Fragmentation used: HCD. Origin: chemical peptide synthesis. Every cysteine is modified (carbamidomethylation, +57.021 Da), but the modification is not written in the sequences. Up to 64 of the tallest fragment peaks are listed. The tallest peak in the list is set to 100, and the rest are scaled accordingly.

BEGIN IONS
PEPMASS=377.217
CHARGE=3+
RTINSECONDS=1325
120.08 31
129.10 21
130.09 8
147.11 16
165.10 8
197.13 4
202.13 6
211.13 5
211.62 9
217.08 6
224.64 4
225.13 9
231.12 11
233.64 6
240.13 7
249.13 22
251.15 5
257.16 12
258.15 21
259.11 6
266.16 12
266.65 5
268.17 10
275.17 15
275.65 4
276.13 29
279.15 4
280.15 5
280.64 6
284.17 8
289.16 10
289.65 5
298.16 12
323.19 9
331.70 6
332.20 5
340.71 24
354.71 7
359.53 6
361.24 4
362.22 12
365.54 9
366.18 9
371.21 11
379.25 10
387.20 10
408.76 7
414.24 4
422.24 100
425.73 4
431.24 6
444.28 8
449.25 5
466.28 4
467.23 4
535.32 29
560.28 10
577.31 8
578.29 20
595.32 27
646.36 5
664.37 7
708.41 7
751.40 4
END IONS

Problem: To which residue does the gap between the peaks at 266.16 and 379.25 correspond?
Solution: Spacing 113.09 -> leucine or isoleucine (L/I), residue mass 113.08.

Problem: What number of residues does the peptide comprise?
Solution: Number of residues: 9.

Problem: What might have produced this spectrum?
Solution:
* KHLSEIFQK | 99%

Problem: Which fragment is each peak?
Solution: 422.24 = y3 | 120.08 = Imm-F | 535.32 = y4 | 276.13 = int FQ | 595.32 = b5 | 249.13 = b2-NH3 | 258.15 = y2-NH3 | 129.10 = y1-H2O | 578.29 = b5-NH3 | 147.11 = y1 | 275.17 = y2 | 266.16 = b2 | 257.16 = y2-H2O | 298.16 = b5²⁺ | 362.22 = b3-NH3 | 371.21 = parent-H2O³⁺ | 289.16 = b5-H2O²⁺ | 268.17 = y4²⁺ | 379.25 = b3 | 211.62 = y3²⁺ | 225.13 = b4-NH3²⁺ | 577.31 = b5-H2O | 130.09 = y1-NH3 | 708.41 = b6 | 664.37 = y5 | 354.71 = b6²⁺ | 217.08 = int SE | 233.64 = b4²⁺ | 251.15 = int HL | 449.25 = b4-NH3 | 646.36 = y5-H2O | 289.65 = b5-NH3²⁺ | 467.23 = int HLSE | 751.40 = y6 | 466.28 = b4 | 224.64 = b4-H2O²⁺ | 361.24 = b3-H2O

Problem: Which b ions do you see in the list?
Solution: b2, b3, b4, b5 and b6.

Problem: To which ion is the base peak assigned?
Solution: At m/z 422.24: y3, corresponding to the last 3 residues (FQK), charge 1+.

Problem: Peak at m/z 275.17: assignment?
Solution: mz=275.17; ion=y2; description=the last 2 residues (QK), charge 1+

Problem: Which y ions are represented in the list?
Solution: y1, y2, y3, y4, y5 and y6.